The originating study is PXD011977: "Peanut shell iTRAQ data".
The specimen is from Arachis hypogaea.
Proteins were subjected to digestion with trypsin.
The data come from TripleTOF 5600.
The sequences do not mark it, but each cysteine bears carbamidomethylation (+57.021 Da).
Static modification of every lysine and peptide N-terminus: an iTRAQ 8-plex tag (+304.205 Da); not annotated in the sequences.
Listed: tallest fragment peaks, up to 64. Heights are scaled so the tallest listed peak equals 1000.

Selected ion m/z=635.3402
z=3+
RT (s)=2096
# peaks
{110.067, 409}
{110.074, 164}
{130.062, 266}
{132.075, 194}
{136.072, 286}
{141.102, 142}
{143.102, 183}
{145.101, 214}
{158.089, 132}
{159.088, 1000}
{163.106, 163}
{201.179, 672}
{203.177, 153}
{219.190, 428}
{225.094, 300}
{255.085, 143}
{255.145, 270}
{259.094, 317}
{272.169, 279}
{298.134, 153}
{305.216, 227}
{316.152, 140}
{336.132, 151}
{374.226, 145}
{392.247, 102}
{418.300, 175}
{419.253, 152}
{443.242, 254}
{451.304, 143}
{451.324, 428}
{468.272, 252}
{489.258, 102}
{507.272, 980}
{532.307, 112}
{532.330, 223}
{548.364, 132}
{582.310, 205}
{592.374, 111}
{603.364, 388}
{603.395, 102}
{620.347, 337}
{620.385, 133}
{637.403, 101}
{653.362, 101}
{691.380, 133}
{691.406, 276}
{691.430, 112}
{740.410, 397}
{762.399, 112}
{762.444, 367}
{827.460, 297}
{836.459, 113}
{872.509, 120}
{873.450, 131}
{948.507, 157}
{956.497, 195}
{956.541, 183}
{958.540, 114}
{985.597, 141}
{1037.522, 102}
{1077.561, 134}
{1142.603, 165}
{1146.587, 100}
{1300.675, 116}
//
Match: SDLAAWESHAIFPR
Confidence in the match: 99%
Elemental formula: C80[13C]7H130N23[15N]O24; Theoretical neutral mass: 1902.9895 Da; Error: +4.9 ppm; Organism: Arachis hypogaea; Measured neutral mass: 1902.999 Da; Order not shown by the fragments: I11-F12, P13-R14
Fragment assignments: 110.07 (H immonium), 158.09 (y1-NH3+), 255.15 (y2-NH3+), 272.17 (y2+), 392.25 (b1+), 489.26 (b2-H2O+), 507.27 (b2+), 532.33 (y4+), 603.36 (y5+), 620.35 (b3+), 691.38 (b4+), 740.41 (y6+), 762.44 (b5+), 827.46 (y7+), 948.51 (b6+), 956.50 (y8+), 1077.56 (b7+), 1146.59 (b8-H2O+)